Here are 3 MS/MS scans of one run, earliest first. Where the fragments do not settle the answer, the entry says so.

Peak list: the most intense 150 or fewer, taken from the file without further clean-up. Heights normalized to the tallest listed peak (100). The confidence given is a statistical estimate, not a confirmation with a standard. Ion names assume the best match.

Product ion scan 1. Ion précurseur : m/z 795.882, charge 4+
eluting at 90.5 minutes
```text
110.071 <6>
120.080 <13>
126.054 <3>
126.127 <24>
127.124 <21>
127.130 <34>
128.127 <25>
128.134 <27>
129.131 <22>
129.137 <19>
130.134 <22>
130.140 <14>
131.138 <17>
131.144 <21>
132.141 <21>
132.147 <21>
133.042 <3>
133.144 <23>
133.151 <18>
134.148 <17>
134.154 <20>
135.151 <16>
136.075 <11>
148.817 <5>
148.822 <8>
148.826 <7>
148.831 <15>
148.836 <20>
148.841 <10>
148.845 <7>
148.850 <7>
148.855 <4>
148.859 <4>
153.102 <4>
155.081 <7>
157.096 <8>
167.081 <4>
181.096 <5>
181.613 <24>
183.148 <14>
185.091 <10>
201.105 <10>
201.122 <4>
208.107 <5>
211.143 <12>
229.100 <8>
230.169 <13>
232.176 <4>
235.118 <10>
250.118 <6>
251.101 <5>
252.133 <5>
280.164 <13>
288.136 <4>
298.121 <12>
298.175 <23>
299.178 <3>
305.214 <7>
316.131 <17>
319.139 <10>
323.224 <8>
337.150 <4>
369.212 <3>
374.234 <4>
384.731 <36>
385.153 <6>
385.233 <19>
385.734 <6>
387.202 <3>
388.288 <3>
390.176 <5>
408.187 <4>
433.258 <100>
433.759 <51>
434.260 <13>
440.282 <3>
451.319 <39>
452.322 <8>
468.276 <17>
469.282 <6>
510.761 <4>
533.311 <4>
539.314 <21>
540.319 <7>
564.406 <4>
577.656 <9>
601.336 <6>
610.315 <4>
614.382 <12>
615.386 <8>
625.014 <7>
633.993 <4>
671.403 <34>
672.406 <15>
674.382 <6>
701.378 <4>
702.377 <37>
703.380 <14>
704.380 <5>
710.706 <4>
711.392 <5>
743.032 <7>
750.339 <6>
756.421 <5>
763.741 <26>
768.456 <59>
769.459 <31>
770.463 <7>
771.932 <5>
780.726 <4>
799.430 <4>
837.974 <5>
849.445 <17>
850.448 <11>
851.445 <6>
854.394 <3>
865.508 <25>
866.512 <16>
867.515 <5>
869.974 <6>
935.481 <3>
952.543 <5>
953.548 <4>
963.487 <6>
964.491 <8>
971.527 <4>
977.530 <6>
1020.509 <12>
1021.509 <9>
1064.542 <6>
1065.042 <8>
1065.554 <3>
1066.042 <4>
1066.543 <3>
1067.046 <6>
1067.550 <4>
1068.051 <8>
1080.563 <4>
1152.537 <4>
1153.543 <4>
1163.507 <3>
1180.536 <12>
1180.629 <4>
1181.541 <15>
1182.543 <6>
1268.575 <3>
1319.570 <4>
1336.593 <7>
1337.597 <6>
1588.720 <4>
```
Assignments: 451.32 [y(1) +K(tmtpro)] | 614.38 [y(2) +Y] | 671.40 [y(3) +G] | 768.46 [y(4) +P] | 384.73 [y(4)++] | 865.51 [y(5) +P] | 433.26 [y(5)++] | 952.54 [y(6) +S] | 1180.63 [y(8) +PM] | 468.28 [b(1) +(tmtpro)-Y] | 539.31 [b(2) +A] | 702.38 [b(3) +Y] | 849.45 [b(4) +F] | 963.49 [b(5) +N] | 1020.51 [b(6) +G] | 1180.54 [b(7) +C(cam)] | 1163.51 [b(7)-NH3] | 1336.59 [b(9)-H3PO4] | 440.28 [a(1)] | 674.38 [a(3)] | 1152.54 [a(7)] | 155.08 [int(PG)] | 157.10 [int(SP-CO)] | 167.08 [int(SP-H2O)] | 183.15 [int(PL-CO)] | 185.09 [int(SP)] | 201.11 [int(PM-CO)] | 201.12 [int(LS)] | 211.14 [int(PL)] | 229.10 [int(PM)] | 252.13 [int(PPG)] | 280.16 [int(PLS-H2O)] | 298.12 [int(SPM-H2O)] | 298.18 [int(PLS)] | 316.13 [int(SPM)] | 319.14 [int(FNG)] | 369.21 [int(APLS)] | 120.08 [imm(F)] | 133.04 [imm(C(cam))] | 136.08 [imm(Y)] | 305.21 [cleaved tag] | 126.13 [reporter] | 127.12 [reporter] | 127.13 [reporter] | 128.13 [reporter] | 128.13 [reporter] | 129.13 [reporter] | 129.14 [reporter] | 130.13 [reporter] | 130.14 [reporter] | 131.14 [reporter] | 131.14 [reporter] | 132.14 [reporter] | 132.15 [reporter] | 133.14 [reporter] | 133.15 [reporter] | 134.15 [reporter] | 134.15 [reporter] | 135.15 [reporter] | 299.18 [int(PLS) isotope] | 385.23 [y(4)++ isotope] | 385.73 [y(4)++ 2nd isotope] | 433.76 [y(5)++ isotope] | 434.26 [y(5)++ 2nd isotope] | 452.32 [y(1) isotope] | 469.28 [b(1) isotope] | 540.32 [b(2) isotope] | 615.39 [y(2) isotope] | 672.41 [y(3) isotope] | 703.38 [b(3) isotope] | 704.38 [b(3) 2nd isotope] | 769.46 [y(4) isotope] | 770.46 [y(4) 2nd isotope] | 850.45 [b(4) isotope] | 851.45 [b(4) 2nd isotope] | 866.51 [y(5) isotope] | 867.52 [y(5) 2nd isotope] | 953.55 [y(6) isotope] | 1021.51 [b(6) isotope] | 1153.54 [a(7) isotope] | 1181.54 [b(7) isotope] | 1182.54 [b(7) 2nd isotope] | 1337.60 [b(9)-H3PO4 isotope]
Plausible peptides:
1. (tmtpro)-YAYFNGC(cam)SS(ph)PTAPLSPMSPPGYK(tmtpro) (toss-up)
2. (tmtpro)-YAYFNGC(cam)SSPTAPLS(ph)PMSPPGYK(tmtpro) (long shot)
3. (tmtpro)-YAYFNGC(cam)S(ph)SPTAPLSPMSPPGYK(tmtpro) (long shot)

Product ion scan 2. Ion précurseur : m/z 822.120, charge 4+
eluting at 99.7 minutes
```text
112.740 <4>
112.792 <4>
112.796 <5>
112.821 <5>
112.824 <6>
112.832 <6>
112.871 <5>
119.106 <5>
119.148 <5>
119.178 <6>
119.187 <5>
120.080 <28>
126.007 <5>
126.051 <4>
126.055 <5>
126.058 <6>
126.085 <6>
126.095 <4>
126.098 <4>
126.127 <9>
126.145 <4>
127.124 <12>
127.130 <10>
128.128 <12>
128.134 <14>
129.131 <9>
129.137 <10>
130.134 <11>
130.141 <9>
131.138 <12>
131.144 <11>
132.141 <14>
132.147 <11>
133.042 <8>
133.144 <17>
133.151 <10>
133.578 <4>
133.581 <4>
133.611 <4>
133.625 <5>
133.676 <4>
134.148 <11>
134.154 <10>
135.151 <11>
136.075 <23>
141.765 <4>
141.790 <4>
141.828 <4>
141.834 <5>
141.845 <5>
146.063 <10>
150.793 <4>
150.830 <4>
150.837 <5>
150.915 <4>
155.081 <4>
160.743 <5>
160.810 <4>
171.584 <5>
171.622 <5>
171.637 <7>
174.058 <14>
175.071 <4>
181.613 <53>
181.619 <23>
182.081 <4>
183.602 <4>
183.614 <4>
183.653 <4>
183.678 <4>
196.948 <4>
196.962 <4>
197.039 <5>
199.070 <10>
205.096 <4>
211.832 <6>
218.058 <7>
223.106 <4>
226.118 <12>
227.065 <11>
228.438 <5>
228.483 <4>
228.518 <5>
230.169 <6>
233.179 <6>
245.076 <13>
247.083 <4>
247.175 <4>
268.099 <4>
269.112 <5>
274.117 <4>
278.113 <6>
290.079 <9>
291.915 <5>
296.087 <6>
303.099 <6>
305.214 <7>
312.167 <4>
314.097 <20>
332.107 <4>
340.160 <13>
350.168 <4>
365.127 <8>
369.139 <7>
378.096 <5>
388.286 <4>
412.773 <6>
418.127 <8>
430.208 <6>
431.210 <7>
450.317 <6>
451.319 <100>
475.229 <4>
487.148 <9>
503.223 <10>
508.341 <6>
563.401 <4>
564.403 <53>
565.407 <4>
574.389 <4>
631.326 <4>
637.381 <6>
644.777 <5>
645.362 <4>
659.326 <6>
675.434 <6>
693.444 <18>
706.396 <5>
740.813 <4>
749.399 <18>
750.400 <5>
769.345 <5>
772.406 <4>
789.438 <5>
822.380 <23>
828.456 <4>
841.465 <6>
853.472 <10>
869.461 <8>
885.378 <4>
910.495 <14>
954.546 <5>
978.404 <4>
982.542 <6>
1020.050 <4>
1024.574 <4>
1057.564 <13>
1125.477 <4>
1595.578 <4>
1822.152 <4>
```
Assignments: 451.32 [y(1) +K(tmtpro)] | 564.40 [y(2) +L] | 693.44 [y(3) +E] | 853.47 [y(4) +C(cam)] | 910.50 [y(5) +G] | 1057.56 [y(6) +F] | 1020.05 [y(14)++] | 174.06 [b(1) +(ac)-M] | 303.10 [b(2) +E] | 418.13 [b(3) +D] | 675.43 [y(3)-H2O] | 487.15 [b(4)-H2O] | 1595.58 [b(13)-H2O] | 146.06 [a(1)] | 314.10 [int(EDS-H2O)] | 332.11 [int(EDS)] | 340.16 [int(PQN)] | 365.13 [int(FGC(cam))] | 378.10 [int(DM(ox)D)] | 503.22 [int(PQNY)] | 706.40 [int(PLRPQN)] | 120.08 [imm(F)] | 133.04 [imm(C(cam))] | 136.08 [imm(Y)] | 305.21 [cleaved tag] | 126.13 [reporter] | 127.12 [reporter] | 127.13 [reporter] | 128.13 [reporter] | 128.13 [reporter] | 129.13 [reporter] | 129.14 [reporter] | 130.13 [reporter] | 130.14 [reporter] | 131.14 [reporter] | 131.14 [reporter] | 132.14 [reporter] | 132.15 [reporter] | 133.14 [reporter] | 133.15 [reporter] | 134.15 [reporter] | 134.15 [reporter] | 135.15 [reporter] | 565.41 [y(2) isotope]
Plausible peptides:
1. (ac)-MEDSMDM(ox)DM(ox)SPLRPQNYLFGC(cam)ELK(tmtpro) (long shot)
2. (ac)-MEDSM(ox)DM(ox)DMSPLRPQNYLFGC(cam)ELK(tmtpro) (long shot)
3. (ac)-MEDSM(ox)DMDM(ox)SPLRPQNYLFGC(cam)ELK(tmtpro) (long shot)

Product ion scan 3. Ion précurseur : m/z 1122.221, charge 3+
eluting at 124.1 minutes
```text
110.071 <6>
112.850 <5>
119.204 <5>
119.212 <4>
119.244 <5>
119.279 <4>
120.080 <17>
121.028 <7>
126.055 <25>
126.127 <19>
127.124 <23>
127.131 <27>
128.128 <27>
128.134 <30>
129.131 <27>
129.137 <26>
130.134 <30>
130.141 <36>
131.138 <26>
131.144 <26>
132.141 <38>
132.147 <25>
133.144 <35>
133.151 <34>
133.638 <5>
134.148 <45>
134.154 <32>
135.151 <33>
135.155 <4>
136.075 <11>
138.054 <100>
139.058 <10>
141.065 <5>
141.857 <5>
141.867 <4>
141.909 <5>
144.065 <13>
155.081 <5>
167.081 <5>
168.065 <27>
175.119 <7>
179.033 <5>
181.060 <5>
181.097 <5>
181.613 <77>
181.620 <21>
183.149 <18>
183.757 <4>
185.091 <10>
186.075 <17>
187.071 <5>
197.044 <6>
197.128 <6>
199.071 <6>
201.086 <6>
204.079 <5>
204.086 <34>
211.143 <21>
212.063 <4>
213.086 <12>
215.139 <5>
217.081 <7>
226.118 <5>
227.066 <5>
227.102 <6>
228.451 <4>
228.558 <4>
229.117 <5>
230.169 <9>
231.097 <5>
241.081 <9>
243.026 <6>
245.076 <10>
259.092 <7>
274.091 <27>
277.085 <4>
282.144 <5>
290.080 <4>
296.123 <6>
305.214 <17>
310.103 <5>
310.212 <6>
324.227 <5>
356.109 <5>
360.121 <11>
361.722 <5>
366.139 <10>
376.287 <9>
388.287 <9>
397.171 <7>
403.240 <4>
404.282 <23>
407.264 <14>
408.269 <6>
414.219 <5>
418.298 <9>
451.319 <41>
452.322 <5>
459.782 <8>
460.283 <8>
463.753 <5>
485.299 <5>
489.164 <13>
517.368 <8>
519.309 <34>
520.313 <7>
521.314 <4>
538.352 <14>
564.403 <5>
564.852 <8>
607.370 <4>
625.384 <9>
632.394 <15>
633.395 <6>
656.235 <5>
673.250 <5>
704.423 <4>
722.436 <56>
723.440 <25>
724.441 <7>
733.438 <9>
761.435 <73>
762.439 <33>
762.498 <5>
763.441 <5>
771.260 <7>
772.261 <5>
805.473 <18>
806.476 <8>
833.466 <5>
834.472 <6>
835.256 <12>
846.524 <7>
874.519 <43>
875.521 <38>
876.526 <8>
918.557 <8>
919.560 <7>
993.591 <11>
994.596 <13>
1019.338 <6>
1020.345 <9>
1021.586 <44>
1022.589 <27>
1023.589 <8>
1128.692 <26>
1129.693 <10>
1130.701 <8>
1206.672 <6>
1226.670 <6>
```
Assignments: 451.32 [y(1) +K(tmtpro)] | 538.35 [y(2) +S] | 625.38 [y(3) +S] | 722.44 [y(4) +P] | 361.72 [y(4)++] | 1226.67 [y(8)] | 404.28 [b(1) +(tmtpro)-V] | 519.31 [b(2) +D] | 632.39 [b(3) +L] | 761.44 [b(4) +E] | 874.52 [b(5) +L] | 1021.59 [b(6) +F] | 607.37 [y(3)-H2O] | 704.42 [y(4)-H2O] | 805.47 [y(5)-H3PO4] | 403.24 [y(5)-H3PO4++] | 918.56 [y(6)-H3PO4] | 459.78 [y(6)-H3PO4++] | 1128.69 [y(8)-H3PO4] | 564.85 [y(8)-H3PO4++] | 376.29 [a(1)] | 733.44 [a(4)] | 846.52 [a(5)] | 993.59 [a(6)] | 282.14 [int(PSP)] | 310.21 [int(VPL)] | 324.23 [int(PLL)] | 360.12 [int(PDM(ox))] | 397.17 [int(PSPD)] | 489.16 [int(PDM(ox)E)] | 673.25 [int(PSPDM(ox)E)] | 120.08 [imm(F)] | 305.21 [cleaved tag] | 126.13 [reporter] | 127.12 [reporter] | 127.13 [reporter] | 128.13 [reporter] | 128.13 [reporter] | 129.13 [reporter] | 129.14 [reporter] | 130.13 [reporter] | 130.14 [reporter] | 131.14 [reporter] | 131.14 [reporter] | 132.14 [reporter] | 132.15 [reporter] | 133.14 [reporter] | 133.15 [reporter] | 134.15 [reporter] | 134.15 [reporter] | 135.15 [reporter] | 135.16 [reporter] | 452.32 [y(1) isotope] | 460.28 [y(6)-H3PO4++ isotope] | 520.31 [b(2) isotope] | 521.31 [b(2) 2nd isotope] | 633.40 [b(3) isotope] | 723.44 [y(4) isotope] | 724.44 [y(4) 2nd isotope] | 762.44 [b(4) isotope] | 763.44 [b(4) 2nd isotope] | 806.48 [y(5)-H3PO4 isotope] | 875.52 [b(5) isotope] | 876.53 [b(5) 2nd isotope] | 919.56 [y(6)-H3PO4 isotope] | 994.60 [a(6) isotope] | 1022.59 [b(6) isotope] | 1023.59 [b(6) 2nd isotope] | 1129.69 [y(8)-H3PO4 isotope] | 1130.70 [y(8)-H3PO4 2nd isotope]
Plausible peptides:
1. (tmtpro)-VDLELFPSPDM(ox)EC(cam)ADVPLLT(ph)PSSK(tmtpro) (near certain)
Order not fixed by the main ion series: P7-V16, P17-T20

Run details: The sample derives from Homo sapiens. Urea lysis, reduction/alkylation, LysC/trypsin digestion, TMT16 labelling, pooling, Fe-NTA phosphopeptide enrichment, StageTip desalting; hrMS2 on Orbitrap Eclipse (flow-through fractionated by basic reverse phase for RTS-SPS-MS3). Experimental condition: strain: RPE1; material: cells; tmt mix: wild type and Cdh1 mutant, barasertib and untreated. Cleaved with trypsin. Precursors were fragmented using HCD; instrument: Orbitrap Eclipse.